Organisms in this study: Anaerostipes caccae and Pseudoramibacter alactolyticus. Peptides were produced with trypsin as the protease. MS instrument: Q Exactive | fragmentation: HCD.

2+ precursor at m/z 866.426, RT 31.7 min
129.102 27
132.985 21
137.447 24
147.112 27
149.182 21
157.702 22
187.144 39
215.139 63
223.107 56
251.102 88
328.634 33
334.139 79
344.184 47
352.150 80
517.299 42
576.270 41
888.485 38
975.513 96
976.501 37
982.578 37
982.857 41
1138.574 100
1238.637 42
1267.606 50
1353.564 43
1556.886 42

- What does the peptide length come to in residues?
  Its length is 15 residues.

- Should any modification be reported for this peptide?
  No modifications to list.

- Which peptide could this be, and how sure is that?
  SYTLEYGSNTVEIQK
Conf.: 99%

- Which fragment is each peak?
  129.102 y1-H2O | 147.112 y1 | 187.144 int. TL-CO | 215.139 int. TL | 223.107 a2 | 251.102 b2 | 334.139 b3-H2O | 344.184 int. TLE | 352.150 b3 | 517.299 y4 | 576.270 b5-H2O | 975.513 y9 | 1138.574 y10 | 1267.606 y11

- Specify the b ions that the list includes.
  b2 and b3.

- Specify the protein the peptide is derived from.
  Adenine phosphoribosyltransferase (apt, E6MEH9, Pseudoramibacter alactolyticus), residues 91 to 105.

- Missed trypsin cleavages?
  None were missed.

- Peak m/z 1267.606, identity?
  The ion y11 accounts for m/z 1267.606: the last 11 residues (EYGSNTVEIQK), charge 1+.